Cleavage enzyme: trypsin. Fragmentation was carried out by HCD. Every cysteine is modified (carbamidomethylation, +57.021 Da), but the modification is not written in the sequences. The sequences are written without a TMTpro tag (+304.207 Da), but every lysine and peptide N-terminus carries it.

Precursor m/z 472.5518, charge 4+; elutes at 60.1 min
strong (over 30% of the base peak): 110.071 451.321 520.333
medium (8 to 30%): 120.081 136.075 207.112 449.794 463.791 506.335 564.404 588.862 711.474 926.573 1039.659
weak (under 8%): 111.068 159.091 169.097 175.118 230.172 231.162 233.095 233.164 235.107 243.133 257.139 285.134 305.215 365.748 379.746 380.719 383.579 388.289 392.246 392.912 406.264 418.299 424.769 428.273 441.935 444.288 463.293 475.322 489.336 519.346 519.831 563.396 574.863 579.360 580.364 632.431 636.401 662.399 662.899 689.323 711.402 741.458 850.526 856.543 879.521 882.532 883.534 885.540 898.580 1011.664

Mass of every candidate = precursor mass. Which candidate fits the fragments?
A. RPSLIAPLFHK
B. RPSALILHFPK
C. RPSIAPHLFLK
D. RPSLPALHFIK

D, peptide RPSLPALHFIK. Matched fragment ions of the b and y series: 6 for A, 2 for B, 11 for C and 15 for D.

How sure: very high
What each peak is: 110.071 = imm H | 120.081 = imm F | 169.097 = int(PA) | 231.162 = b1^2 | 257.139 = int(HF-28) | 285.134 = int(HF) | 305.215 = whole tag | 379.746 = b4^2 | 392.912 = b8^3 | 424.769 = y4^2 | 428.273 = b5^2 | 441.935 = b9^3 | 451.321 = y1 | 463.791 = b6^2 | 520.333 = b7^2 | 564.404 = y2 | 588.862 = b8^2 | 662.399 = b9^2 | 662.899 = b9^2 M+1 | 711.474 = y3 | 741.458 = b4-17 | 898.580 = a6 | 926.573 = b6 | 1011.664 = a7 | 1039.659 = b7